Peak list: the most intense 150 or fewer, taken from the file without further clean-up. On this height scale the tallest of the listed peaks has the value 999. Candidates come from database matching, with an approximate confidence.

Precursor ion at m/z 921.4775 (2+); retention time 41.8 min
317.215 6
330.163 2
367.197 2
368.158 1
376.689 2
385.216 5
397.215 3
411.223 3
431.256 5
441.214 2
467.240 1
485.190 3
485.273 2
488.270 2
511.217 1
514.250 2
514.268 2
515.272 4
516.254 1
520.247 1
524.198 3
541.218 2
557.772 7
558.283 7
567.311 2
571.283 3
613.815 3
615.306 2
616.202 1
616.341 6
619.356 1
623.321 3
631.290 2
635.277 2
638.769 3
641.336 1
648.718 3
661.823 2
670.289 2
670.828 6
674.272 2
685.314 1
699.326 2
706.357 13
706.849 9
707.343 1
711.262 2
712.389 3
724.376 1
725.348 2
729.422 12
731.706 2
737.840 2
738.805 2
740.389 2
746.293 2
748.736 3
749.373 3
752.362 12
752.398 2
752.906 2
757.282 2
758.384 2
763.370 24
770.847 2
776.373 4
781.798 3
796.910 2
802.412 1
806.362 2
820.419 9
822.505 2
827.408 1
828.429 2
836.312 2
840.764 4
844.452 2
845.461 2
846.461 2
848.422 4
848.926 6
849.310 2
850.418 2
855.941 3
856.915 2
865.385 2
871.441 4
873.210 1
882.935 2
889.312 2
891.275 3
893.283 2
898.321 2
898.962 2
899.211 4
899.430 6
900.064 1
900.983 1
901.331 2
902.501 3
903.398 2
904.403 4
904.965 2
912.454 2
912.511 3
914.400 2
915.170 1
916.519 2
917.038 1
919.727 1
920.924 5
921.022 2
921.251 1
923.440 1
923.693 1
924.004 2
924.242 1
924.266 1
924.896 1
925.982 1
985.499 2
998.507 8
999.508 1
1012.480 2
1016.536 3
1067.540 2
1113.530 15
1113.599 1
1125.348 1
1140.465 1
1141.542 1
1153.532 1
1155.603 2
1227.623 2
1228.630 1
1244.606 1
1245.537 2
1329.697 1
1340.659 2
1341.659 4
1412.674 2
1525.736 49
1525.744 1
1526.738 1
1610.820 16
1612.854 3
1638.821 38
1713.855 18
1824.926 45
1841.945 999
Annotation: p (1841.95); b13 (1525.74); b14 (1638.82); b13++ (763.37); a14 (1610.82); b9 (1113.53); b12++ (706.36); y7 (729.42); b6 (752.36); b8 (998.51); b7 (899.43); y3 (317.22); y6 (616.34); b15++ isotope (848.93); b11++ (670.83); b3 (385.22); y4 (431.26); b15++ (848.42); a7 (871.44); b10++ (613.82); b11-H2O++ (661.82); b5 (615.31); b11 (1340.66); y5-NH3 (485.27); y8 (844.45); a6 (724.38); b8 isotope (999.51); b13 isotope (1526.74)
Candidates:
1) RVEETHFVDLNANIGK: very likely, 90%
Elemental formula: C80H128N24O26; Calculated mass: 1840.9432 Da; Share of listed intensity explained: 79%; Bond coverage: 12 of 15; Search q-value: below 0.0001; Observed mass: 1840.940 Da

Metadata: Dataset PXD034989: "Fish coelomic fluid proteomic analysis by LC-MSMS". Cleaved with trypsin. The measurements were made on timsTOF Pro.